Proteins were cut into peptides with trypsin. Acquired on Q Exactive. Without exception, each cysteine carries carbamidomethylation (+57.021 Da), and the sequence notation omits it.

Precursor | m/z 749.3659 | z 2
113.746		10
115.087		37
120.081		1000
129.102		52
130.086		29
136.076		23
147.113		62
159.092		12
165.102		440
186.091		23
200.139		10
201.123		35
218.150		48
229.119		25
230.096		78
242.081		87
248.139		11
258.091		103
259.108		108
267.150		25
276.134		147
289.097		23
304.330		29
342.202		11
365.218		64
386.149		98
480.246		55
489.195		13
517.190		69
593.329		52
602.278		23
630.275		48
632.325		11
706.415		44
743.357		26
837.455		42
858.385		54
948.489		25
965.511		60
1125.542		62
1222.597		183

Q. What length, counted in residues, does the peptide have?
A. 12 amino acid residues.

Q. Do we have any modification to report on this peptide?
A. No.

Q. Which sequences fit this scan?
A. FQPCQMLLDFAK (confidence 0.99)

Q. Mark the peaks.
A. y1 at 147.113 | y2 at 218.150 | y3 at 365.218 | y4 at 480.246 | y5 at 593.329 | y6 at 706.415 | y7 at 837.455 | y8 at 965.511 | y9 at 1125.542 | y10 at 1222.597 | b2 at 276.134 | y1-H2O at 129.102 | y1-NH3 at 130.086 | y2-H2O at 200.139 | y2-NH3 at 201.123 | y8-NH3 at 948.489 | b2-NH3 at 259.108 | a2 at 248.139 | internal LD at 229.119 | internal PC-CO at 230.096 | internal PC at 258.091 | internal CQ at 289.097 | internal LLD at 342.202 | internal QPC at 386.149 | internal PCQM at 517.190 | internal PCQML at 630.275 | internal PCQMLL at 743.357 | F immonium at 120.081

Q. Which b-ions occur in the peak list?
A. b2.

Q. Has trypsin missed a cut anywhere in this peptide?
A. No, none.

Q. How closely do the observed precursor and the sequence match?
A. Theoretical m/z = 749.3651, thus error = +1.1 ppm.

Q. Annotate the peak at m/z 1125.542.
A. m/z 1125.542 corresponds to y9, i.e. the last 9 residues (CQMLLDFAK), charge 1+.